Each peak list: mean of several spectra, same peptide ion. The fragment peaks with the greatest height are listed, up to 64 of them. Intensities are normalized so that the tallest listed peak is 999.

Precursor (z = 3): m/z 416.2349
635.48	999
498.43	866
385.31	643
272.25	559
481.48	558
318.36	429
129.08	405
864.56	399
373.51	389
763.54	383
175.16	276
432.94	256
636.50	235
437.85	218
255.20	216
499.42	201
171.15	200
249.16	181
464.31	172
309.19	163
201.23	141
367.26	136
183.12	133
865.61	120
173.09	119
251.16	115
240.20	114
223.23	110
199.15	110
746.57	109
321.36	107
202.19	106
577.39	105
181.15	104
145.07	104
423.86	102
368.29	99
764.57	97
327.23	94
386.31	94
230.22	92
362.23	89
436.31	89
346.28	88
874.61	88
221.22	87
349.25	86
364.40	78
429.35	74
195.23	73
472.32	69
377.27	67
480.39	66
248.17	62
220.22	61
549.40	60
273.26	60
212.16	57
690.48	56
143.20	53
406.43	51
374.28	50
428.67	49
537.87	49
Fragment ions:
ion	m/z
a2	145.07
b2	173.09
y1	175.16
y2-NH3 or y6^3	255.20
y2	272.25
y5^2	318.36
y3-H2O	367.26
y3	385.31
y3 isotope	386.31
y7^2	432.94
y8-H2O^2	472.32
y4-H2O	480.39
y8^2	481.48
y4	498.43
y4 isotope	499.42
y9^2	537.87
y5	635.48
y5 isotope	636.50
y6	763.54
y6 isotope	764.57
y7	864.56
y7 isotope	865.61
Call: GDLPTQHILPR
Certainty: very high
PTMs: none
Explained intensity: 59%
Stretches of unproven order: G1-D2

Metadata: Derived from Zea mays. Tandem mass spectra were obtained by HCD. Fragment m/z values are accurate only to about 0.5.